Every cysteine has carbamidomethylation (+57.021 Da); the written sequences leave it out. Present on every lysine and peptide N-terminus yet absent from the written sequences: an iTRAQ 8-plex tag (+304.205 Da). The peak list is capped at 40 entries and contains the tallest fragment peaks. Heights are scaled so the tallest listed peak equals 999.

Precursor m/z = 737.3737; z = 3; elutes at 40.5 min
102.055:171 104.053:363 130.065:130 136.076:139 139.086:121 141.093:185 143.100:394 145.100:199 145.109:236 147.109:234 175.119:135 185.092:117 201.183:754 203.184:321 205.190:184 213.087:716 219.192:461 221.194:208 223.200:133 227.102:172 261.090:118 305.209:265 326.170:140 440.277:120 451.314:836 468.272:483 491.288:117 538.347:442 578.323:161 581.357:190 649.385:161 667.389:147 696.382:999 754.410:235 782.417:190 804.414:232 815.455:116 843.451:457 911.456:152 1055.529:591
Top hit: YLDFPDIMEDESK
Reliability: very strong
Modified residues: only the fixed ones | Chemical formula: C85[13C]14H152N20[15N]2O32S | Calculated mass: 2209.1074 Da | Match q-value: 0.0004 | Protein's organism: Microcystis aeruginosa | Precursor neutral mass: 2209.099 Da | Order not fixed by the main ion series: P5-D6, I7-M8
Assignments:
y1	451.314
y2	538.347
y3	667.389
y4	782.417
y5	911.456
b1	468.272
b2	581.357
b3	696.382
b4	843.451
b6	1055.529
a1	440.277
a4	815.455
internal PD-CO	185.092
internal PD	213.087
internal ME	261.090
internal PDI	326.170
imm E	102.055
imm M	104.053
imm Y	136.076
cleaved tag	305.209

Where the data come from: The sample comes from Microcystis aeruginosa. Sample conditions: strain: FACHB-905; material: cells; medium: BG-11 with varied phosphorus; time: 7 days; mixed conditions: phosphorus 5.4 mg/L (2 replicates), 0.054 mg/L (3 replicates), 0 mg/L (3 replicates); fraction: SCX fraction 5. Protease used: trypsin. Fragment spectra were generated by HCD and measured on Q Exactive HF.